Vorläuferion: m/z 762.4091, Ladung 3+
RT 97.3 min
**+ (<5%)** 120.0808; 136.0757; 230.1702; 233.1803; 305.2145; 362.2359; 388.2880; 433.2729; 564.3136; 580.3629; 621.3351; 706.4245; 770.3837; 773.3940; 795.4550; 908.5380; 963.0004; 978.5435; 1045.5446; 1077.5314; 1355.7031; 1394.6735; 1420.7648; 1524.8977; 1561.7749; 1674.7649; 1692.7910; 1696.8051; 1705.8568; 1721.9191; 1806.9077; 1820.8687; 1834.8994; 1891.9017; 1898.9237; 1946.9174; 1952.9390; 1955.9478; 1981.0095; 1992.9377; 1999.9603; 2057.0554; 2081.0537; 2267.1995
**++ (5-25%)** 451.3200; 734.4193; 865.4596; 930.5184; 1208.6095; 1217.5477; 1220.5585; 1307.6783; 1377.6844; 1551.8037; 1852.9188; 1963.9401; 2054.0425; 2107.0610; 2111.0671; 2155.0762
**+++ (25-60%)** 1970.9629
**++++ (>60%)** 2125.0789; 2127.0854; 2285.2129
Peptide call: (tmtpro)-GAMGIMLVYDITNEK(tmtpro) plus a sodium ion in place of a proton (+21.982 Da), site not determined (confidence 0.90)
Precursor neutral mass: 2284.205 Da
Peak assignments: [(136.08, "imm. Y"), (305.21, "cleaved tag"), (362.24, "b1"), (433.27, "b2"), (451.32, "y1"), (564.31, "b3"), (580.36, "y2"), (621.34, "b4"), (706.42, "a5"), (734.42, "b5"), (795.46, "y4"), (865.46, "b6"), (908.54, "y5"), (978.54, "b7"), (1045.54, "y6"), (1208.61, "y7"), (1307.68, "y8"), (1377.68, "b10"), (1420.76, "y9"), (1551.80, "y10"), (1705.86, "b13"), (1721.92, "y12"), (1806.91, "a14"), (1834.90, "b14"), (2285.21, "prec")]

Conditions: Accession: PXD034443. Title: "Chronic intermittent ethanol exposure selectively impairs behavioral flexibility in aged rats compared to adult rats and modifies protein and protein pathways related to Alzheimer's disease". Sample from Rattus norvegicus. Conditions of this sample: material: hippocampus; time: aged (70 weeks old at start); tmt mix: ethanol gavage and water gavage rats; fraction: 12. The proteins were cleaved with trypsin. Tandem mass spectra were obtained on Q Exactive HF.